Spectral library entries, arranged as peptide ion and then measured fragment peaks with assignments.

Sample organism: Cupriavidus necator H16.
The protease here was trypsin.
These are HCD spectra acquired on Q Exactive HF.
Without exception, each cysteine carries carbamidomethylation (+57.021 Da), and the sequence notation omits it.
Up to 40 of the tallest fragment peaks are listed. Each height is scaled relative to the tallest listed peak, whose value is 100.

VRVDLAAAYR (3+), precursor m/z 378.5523
1) 84.045; 6
2) 86.097; 60 imm. L/I
3) 115.087; 16 int AA-28
4) 129.102; 6
5) 136.076; 13 imm. Y
6) 143.082; 12 int AA
7) 147.113; 6
8) 158.092; 6 y1-17
9) 175.119; 27 y1
10) 185.165; 6
11) 206.093; 4
12) 207.113; 5
13) 210.481; 6
14) 218.150; 7
15) 235.640; 6 b4^2+
16) 239.150; 7 b2-17
17) 240.632; 5 y4^2+
18) 256.177; 7 b2
19) 278.185; 11
20) 313.703; 4
21) 319.111; 9
22) 321.156; 12 y2-17
23) 331.234; 4
24) 338.182; 32 y2
25) 384.236; 6
26) 392.193; 4 y3-17
27) 398.287; 4
28) 409.220; 61 y3
29) 427.278; 4
30) 430.302; 4
31) 455.273; 7
32) 470.273; 95 b4
33) 480.257; 100 y4
34) 545.330; 4
35) 551.294; 23 y5
36) 555.364; 5 a5
37) 583.357; 77 b5
38) 626.401; 8 a6
39) 654.394; 33 b6
40) 725.428; 5 b7
Conf.: high